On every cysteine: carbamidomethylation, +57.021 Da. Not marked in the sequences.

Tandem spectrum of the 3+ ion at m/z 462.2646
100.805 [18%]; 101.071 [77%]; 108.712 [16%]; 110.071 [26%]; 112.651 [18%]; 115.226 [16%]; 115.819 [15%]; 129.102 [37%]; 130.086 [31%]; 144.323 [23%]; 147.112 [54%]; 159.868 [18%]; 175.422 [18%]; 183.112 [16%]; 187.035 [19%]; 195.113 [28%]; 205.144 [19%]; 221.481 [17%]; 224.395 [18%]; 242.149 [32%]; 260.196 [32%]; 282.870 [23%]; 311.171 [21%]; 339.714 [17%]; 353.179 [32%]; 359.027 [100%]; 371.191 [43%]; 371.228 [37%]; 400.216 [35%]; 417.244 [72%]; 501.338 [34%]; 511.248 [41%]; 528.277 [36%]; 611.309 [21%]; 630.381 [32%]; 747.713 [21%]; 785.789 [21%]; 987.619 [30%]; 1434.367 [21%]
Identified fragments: 147.112 = y1, 260.196 = y2, 501.338 = y4, 630.381 = y5, 400.216 = b4, 528.277 = b5, 129.102 = y1-H2O, 130.086 = y1-NH3, 371.228 = y3-NH3, 183.112 = b2-NH3, 311.171 = b3-H2O, 511.248 = b5-NH3, 353.179 = int. QEL-H2O, 371.191 = int. QEL, 101.071 = Q immonium
Top candidate: KAEAQVQELQLK (very high, 99%)
Molecular formula: C60H105N17O20
Theoretical neutral mass: 1383.7722 Da
Intensity explained: 47%
Bonds covered: 6 of 11
Observed mass: 1383.772 Da
Stretches of unproven order: K1-A4, V6-Q7, L9-Q10

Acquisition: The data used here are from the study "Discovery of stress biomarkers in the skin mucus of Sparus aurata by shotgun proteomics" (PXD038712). The analysed material came from Sparus aurata. Protease: trypsin. The mass spectrometer used for acquisition was Q Exactive.